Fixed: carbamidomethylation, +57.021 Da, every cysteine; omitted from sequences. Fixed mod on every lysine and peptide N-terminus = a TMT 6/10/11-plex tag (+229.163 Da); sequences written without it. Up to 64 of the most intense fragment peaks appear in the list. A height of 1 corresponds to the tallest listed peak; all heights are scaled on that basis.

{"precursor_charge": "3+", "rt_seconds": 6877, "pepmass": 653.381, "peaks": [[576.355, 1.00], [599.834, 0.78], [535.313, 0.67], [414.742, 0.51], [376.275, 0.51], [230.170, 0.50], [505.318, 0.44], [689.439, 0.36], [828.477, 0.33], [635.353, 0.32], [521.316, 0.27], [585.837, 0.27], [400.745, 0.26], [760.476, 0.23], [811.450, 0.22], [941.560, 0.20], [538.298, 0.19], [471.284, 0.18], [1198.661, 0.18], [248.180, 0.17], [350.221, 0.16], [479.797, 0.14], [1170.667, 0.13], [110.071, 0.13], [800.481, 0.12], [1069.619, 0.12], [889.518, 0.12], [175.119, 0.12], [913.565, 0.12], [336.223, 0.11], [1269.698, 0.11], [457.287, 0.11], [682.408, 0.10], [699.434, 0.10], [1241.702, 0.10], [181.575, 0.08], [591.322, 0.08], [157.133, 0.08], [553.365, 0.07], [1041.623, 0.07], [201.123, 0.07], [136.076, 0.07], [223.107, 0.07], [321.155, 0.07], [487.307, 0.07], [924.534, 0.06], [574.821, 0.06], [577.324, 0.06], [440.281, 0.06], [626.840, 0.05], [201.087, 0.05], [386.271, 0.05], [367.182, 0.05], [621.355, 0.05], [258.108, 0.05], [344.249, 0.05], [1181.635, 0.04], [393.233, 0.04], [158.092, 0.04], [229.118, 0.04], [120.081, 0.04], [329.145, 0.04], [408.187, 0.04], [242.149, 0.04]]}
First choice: RALEELQEAIAEK (99%)
Modifications: only the fixed ones
Molecular formula: C80[13C]8H150N20[15N]2O27
Backbone bonds with an ion: 10 of 12
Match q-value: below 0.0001
Taxon: Mus musculus
Precursor neutral mass: 1957.121 Da
Ions assigned:
* 201.09 = int EA
* 230.17 = cleaved tag
* 242.15 = int LQ
* 258.11 = int QE
* 329.15 = int QEA
* 350.22 = b4++
* 376.28 = y1+
* 386.27 = b1+
* 414.74 = b5++
* 440.28 = b2-NH3+
* 471.28 = b6++
* 487.31 = y2-H2O+
* 505.32 = y2+
* 535.31 = b7++
* 553.37 = b3-NH3+
* 576.36 = y3+
* 591.32 = b8-NH3++
* 599.83 = b8++
* 621.36 = y9-H2O++
* 626.84 = b9-NH3++
* 635.35 = b9++
* 682.41 = b4-NH3+
* 689.44 = y4+
* 699.43 = b4+
* 760.48 = y5+
* 800.48 = a5+
* 811.45 = b5-NH3+
* 828.48 = b5+
* 889.52 = y6+
* 913.57 = a6+
* 924.53 = b6-NH3+
* 941.56 = b6+
* 1041.62 = a7+
* 1069.62 = b7+
* 1170.67 = a8+
* 1181.64 = b8-NH3+
* 1198.66 = b8+
* 1241.70 = y9-H2O+
* 1269.70 = b9+

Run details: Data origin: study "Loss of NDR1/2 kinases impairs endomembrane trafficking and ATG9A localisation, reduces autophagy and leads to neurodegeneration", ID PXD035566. Origin (species): Mus musculus. Sample conditions: strain: C57BL/6J background; material: hippocampus; time: postnatal day 20; extract: total proteome (phospho-enrichment flow-through), high-pH reversed-phase fraction; tmt mix: 5 control and 5 Ndr1/2 double knockout hippocampi; fraction: high-pH fraction 4. Protein cleavage by trypsin. Acquisition: HCD on Orbitrap Eclipse.